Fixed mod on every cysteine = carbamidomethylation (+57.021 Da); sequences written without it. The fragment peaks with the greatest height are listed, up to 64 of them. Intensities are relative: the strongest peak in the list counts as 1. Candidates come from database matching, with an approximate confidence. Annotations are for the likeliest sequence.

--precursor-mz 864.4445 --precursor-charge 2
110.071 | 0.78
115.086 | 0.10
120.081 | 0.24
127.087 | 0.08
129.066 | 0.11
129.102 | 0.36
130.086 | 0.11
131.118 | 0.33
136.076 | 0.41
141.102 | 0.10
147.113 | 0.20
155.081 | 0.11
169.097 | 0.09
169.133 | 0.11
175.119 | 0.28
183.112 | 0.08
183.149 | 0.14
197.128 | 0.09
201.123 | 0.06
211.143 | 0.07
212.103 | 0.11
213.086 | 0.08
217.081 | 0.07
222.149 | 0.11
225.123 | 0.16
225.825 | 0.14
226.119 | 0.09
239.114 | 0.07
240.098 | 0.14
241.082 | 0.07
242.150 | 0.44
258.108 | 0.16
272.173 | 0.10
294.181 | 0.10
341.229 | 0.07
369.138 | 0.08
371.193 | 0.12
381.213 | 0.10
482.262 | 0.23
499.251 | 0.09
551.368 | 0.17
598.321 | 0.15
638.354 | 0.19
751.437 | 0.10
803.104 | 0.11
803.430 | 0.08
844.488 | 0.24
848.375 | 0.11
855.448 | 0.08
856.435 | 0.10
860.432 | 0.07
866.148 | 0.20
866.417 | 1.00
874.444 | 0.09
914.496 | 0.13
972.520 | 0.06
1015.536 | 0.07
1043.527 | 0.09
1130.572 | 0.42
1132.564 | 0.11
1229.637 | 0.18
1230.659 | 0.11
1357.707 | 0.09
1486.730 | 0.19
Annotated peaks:
- imm. F, 120.08
- y1-H2O, 129.10
- y1-NH3, 130.09
- imm. Y, 136.08
- y1, 147.11
- b2-NH3, 225.12
- b2, 242.15
- y2, 294.18
- b3, 371.19
- y3, 381.21
- y4, 482.26
- b4, 499.25
- b5, 598.32
- y6, 638.35
- y7, 751.44
- p-H2O++, 855.45
- y8, 914.50
- y9, 1043.53
- y10, 1130.57
- y11, 1229.64
- y12, 1357.71
- y13, 1486.73
Proposed peptides: {"LQEQVSEYLGVTSFK": 0.99}
PTMs: none
Chemical formula: C78H122N18O26
Monoisotopic mass: 1726.8778 Da
Error: -1.9 ppm
Intensity explained: 40%
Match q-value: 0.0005
Species: Homo sapiens
Order not fixed by the main ion series: L1-Q2, G10-V11

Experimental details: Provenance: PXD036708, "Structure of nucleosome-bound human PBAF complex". The sample derives from Homo sapiens. Sample details: strain: Expi293F; material: purified recombinant PBAF complex bound to acetylated nucleosome; treatment: DSS cross-linking with ADP-BeF3. Cleavage enzyme: trypsin. The spectra come from Q Exactive, and fragmentation was by HCD.